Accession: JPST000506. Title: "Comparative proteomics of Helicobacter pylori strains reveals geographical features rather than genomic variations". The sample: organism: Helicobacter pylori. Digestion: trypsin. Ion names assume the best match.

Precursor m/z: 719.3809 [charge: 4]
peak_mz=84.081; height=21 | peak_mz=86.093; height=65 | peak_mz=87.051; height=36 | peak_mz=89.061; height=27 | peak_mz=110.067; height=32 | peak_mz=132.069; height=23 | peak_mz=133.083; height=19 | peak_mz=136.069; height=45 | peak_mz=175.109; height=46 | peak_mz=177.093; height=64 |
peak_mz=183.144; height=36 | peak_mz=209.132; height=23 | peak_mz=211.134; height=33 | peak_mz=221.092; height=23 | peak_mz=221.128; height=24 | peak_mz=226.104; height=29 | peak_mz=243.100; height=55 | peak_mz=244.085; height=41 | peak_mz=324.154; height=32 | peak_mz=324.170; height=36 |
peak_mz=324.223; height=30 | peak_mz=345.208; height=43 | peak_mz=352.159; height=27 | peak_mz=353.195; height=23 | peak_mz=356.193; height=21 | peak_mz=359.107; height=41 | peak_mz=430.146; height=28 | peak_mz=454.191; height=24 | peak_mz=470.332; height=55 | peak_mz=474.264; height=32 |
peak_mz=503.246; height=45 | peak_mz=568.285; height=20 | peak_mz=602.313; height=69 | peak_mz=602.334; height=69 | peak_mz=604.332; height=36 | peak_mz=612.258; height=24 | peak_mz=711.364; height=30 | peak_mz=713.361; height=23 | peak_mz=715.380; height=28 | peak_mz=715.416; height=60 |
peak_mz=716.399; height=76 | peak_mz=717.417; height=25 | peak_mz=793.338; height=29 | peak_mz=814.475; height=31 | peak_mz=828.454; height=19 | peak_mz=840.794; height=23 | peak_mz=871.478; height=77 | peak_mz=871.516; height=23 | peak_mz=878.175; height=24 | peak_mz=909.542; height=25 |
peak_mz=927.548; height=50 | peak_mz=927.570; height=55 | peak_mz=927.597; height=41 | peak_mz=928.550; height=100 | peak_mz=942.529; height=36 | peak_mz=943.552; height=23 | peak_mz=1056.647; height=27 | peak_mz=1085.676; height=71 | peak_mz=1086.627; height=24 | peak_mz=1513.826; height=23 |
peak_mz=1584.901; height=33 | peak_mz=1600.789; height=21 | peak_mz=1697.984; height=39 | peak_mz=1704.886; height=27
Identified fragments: y5 at 604.332, y6 at 717.417, y8 at 927.570, y13 at 1513.826, y14 at 1584.901, y15 at 1697.984, b3 at 356.193, y8-H2O at 909.542, b4-NH3 at 454.191, K-NH3 immonium at 84.081
ID: NQIDDLEHVLLASFSHKPIITLSQR
Conf.: 90%
Modified residues: none
Theoretical neutral mass: 2873.5399 Da
Precursor error: -15.8 ppm
Matched intensity: 13%
Bond coverage: 7 of 24
Species: Helicobacter pylori